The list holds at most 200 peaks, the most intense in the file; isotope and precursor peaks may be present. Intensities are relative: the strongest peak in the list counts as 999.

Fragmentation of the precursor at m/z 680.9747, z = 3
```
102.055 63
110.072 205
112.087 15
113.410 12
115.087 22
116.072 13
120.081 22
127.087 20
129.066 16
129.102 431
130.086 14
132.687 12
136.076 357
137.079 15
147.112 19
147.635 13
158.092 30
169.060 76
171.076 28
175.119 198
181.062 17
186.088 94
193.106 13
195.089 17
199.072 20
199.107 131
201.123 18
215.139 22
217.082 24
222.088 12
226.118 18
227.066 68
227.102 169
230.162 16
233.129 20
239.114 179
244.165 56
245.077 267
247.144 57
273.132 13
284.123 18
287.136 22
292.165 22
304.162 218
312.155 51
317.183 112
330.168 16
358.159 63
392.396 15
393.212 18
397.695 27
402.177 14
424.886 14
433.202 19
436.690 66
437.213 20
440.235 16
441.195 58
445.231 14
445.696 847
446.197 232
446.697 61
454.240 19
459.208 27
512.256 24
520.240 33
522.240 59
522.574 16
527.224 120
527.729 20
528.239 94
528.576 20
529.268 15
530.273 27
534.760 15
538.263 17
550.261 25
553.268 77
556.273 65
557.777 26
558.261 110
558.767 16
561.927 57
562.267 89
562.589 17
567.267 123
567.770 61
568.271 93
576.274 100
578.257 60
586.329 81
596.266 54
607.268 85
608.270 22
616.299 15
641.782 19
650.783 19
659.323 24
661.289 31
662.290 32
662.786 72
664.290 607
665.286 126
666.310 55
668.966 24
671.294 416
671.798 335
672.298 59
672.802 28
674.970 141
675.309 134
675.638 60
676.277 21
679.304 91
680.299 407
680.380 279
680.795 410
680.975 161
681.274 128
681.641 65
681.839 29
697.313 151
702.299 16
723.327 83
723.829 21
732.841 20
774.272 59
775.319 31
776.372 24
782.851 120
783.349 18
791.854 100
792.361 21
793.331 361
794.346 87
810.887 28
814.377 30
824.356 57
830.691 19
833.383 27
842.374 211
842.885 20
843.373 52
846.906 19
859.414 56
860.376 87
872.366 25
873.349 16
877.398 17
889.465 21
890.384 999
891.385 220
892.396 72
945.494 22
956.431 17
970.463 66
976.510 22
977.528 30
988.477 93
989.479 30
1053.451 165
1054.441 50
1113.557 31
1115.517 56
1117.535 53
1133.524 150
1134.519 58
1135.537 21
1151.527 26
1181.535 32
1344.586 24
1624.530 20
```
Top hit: EDITHTYKYPEGSSEER
How sure: 99%
Precursor error: -2.4 ppm | Explained intensity: 62% | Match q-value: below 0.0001 | Source protein: Protein-glutamine gamma-glutamyltransferase 2 (TGM2, P21980) | Observed mass: 2039.902 Da | Order not shown by the fragments: none
Peak identities: 102.055 is a(1), 110.072 is imm. H, 112.087 is imm. R-NH3, 136.076 is imm. Y, 137.079 is imm. Y isotope, 158.092 is y(1)-NH3, 175.119 is y(1), 199.107 is internal PE-CO, 215.139 is internal IT, 217.082 is a(2), 227.066 is b(2)-H2O, 227.102 is internal PE, 239.114 is internal TH, 245.077 is b(2), 284.123 is internal PEG, 287.136 is y(2)-NH3, 292.165 is internal YK, 304.162 is y(2), 330.168 is a(3), 358.159 is b(3), 393.212 is internal TYK, 402.177 is internal HTY, 433.202 is y(3), 436.690 is y(8)-H2O(2+), 441.195 is b(4)-H2O, 445.696 is y(8)(2+), 446.197 is y(8)(2+) isotope, 446.697 is y(8)(2+) 2nd isotope, 459.208 is b(4), 520.240 is y(4), 527.224 is y(9)(2+), 527.729 is y(9)(2+) isotope, 530.273 is internal HTYK, 556.273 is internal TYKY, 561.927 is y(14)(3+), 562.267 is y(14)(3+) isotope, 567.267 is b(9)-H2O(2+), 567.770 is b(9)-H2O(2+) isotope, 568.271 is a(5), 576.274 is b(9)(2+), 578.257 is b(5)-H2O, 596.266 is b(5), 607.268 is y(5), 608.270 is y(5) isotope, 664.290 is y(6), 674.970 is precursor-H2O(3+), 675.309 is precursor-H2O(3+) isotope, 675.638 is precursor-H2O(3+) 2nd isotope, 679.304 is b(6)-H2O, 680.975 is precursor(3+), 697.313 is b(6), 723.327 is y(12)(2+), 723.829 is y(12)(2+) isotope, 775.319 is y(7)-H2O, 782.851 is y(13)-H2O(2+), 783.349 is y(13)-H2O(2+) isotope, 791.854 is y(13)(2+), 792.361 is y(13)(2+) isotope, 793.331 is y(7), 833.383 is y(14)-H2O(2+), 842.374 is y(14)(2+), 860.376 is b(7), 872.366 is y(8)-H2O, 873.349 is y(8)-NH3, 890.384 is y(8), 891.385 is y(8) isotope, 892.396 is y(8) 2nd isotope, 956.431 is y(16)(2+), 970.463 is b(8)-H2O, 988.477 is b(8), 989.479 is b(8) isotope, 1053.451 is y(9), 1133.524 is b(9)-H2O, 1134.519 is b(9)-H2O isotope, 1151.527 is b(9), 1181.535 is y(10), 1344.586 is y(11)

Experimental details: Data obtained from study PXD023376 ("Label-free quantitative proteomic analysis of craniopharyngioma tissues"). Source species: Homo sapiens. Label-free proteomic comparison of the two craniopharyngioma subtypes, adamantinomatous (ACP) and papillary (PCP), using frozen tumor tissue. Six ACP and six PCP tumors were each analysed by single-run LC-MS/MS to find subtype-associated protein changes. Sample details: material: tumor tissue; clinical group: papillary craniopharyngioma. The sample was digested using trypsin. Data were collected with HCD fragmentation on Q Exactive Plus.